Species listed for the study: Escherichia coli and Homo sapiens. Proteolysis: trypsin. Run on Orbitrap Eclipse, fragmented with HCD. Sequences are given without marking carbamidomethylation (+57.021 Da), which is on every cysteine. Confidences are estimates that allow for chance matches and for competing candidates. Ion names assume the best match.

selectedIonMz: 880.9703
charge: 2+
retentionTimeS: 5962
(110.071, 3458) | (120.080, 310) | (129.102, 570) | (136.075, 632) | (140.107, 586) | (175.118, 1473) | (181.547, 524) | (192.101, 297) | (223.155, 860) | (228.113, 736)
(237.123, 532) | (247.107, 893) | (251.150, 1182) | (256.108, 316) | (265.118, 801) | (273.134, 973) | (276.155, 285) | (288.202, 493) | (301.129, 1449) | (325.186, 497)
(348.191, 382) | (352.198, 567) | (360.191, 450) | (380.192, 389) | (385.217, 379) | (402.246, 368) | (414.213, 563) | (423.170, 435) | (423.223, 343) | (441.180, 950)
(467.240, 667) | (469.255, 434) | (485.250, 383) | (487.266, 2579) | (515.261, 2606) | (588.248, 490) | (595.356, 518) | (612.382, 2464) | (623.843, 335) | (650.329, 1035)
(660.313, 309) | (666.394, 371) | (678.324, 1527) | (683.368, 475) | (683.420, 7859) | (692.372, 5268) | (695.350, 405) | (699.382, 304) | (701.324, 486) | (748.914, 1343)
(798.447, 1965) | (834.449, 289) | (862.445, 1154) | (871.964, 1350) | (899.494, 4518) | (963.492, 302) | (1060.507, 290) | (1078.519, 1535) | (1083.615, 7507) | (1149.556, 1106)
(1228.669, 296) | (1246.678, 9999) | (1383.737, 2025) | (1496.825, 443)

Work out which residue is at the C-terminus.
Arginine (R).

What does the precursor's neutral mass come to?
The expression (m/z − 1.00728) × 2 evaluates to 1759.926 Da.

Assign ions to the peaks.
175.118 (y1+); 288.202 (y2+); 402.246 (y3+); 612.382 (y5+); 683.420 (y6+); 798.447 (y7+); 899.494 (y8+); 1083.615 (y9+); 1246.678 (y10+); 623.843 (y10++); 1383.737 (y11+); 692.372 (y11++); 1496.825 (y12+); 748.914 (y12++); 265.118 (b2+); 515.261 (b4+); 678.324 (b5+); 862.445 (b6+); 963.492 (b7+); 1078.519 (b8+); 1149.556 (b9+); 385.217 (y3-NH3+); 595.356 (y5-NH3+); 666.394 (y6-NH3+); 1228.669 (y10-H2O+); 683.368 (y11-H2O++); 247.107 (b2-H2O+); 360.191 (b3-H2O+); 660.313 (b5-H2O+); 1060.507 (b8-H2O+); 237.123 (a2+); 487.266 (a4+); 650.329 (a5+); 834.449 (a6+); 871.964 (p-H2O++); 223.155 (int(LH-CO)); 251.150 (int(LH)); 273.134 (int(HY-CO)); 301.129 (int(HY)); 325.186 (int(PLN)); 348.191 (int(YK(prop))); 352.198 (int(TLH)); 414.213 (int(LHY)); 485.250 (int(HYK(prop))); 110.071 (imm(H)); 136.075 (imm(Y))

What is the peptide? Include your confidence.
1. YTLHYK(prop)TDAPLNIR (strong)

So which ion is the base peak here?
For m/z 1246.678, the assignment is y10+: the last 10 residues (YKTDAPLNIR), charge 1+.

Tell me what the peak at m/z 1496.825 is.
For m/z 1496.825, the assignment is y12+: the last 12 residues (LHYKTDAPLNIR), charge 1+.